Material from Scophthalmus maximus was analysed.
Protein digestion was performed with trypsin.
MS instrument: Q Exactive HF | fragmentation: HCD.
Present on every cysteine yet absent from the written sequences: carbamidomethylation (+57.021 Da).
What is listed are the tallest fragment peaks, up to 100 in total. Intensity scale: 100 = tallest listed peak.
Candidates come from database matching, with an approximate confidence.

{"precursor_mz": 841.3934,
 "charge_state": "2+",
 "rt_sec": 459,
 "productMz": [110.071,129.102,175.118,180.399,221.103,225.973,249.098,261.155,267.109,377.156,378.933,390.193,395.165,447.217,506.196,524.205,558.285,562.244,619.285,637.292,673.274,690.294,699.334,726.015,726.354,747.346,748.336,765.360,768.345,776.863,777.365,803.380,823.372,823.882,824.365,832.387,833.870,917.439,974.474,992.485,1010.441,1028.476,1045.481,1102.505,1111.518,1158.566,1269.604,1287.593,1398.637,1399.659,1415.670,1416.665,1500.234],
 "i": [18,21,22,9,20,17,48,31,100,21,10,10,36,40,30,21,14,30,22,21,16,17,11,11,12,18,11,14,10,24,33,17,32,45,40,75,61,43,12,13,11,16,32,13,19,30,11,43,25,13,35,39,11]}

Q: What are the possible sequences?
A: EHQELQNLQDGENK (very high)

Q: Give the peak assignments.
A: b2 at 267.109 | p-H2O^2+ at 832.387 | b2-H2O at 249.098 | y8 at 917.439 | y11 at 1287.593 | y4 at 447.217 | y12 isotope at 1416.665 | b3 at 395.165 | y12 at 1415.670 | y13^2+ isotope at 777.365 | y9 at 1045.481 | y2 at 261.155 | b4-H2O at 506.196 | y10 at 1158.566 | y5 at 562.244 | y12-NH3 at 1398.637 | y13^2+ at 776.863 | b5-H2O at 619.285 | b5 at 637.292 | y1-H2O at 129.102 | b4 at 524.205 | b3-H2O at 377.156 | imm. H at 110.071 | b6-H2O at 747.346 | y6 at 690.294 | y7 at 803.380 | y6-NH3 at 673.274 | y9-NH3 at 1028.476 | b6 at 765.360 | b9-H2O at 1102.505 | b8 at 992.485 | b8-H2O at 974.474 | y12-H2O^2+ at 699.334 | y11-H2O at 1269.604 | b6-NH3 at 748.336 | y3 at 390.193 | b13^2+ at 768.345

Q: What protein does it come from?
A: tRNA-dihydrouridine(20a/20b) synthase [NAD(P)+]-like (SMAX5B_013448, A0A2U9B5Q2), residues 543 to 556 (shared; other genes: 2).

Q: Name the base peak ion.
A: That's b2 at m/z 267.109, in other words the first 2 residues (EH), charge 1+.

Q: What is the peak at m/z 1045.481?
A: m/z 1045.481 corresponds to y9, i.e. the last 9 residues (QNLQDGENK), charge 1+.

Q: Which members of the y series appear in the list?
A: y2, y3, y4, y5, y6, y7, y8, y9, y10, y11, y12 and y13.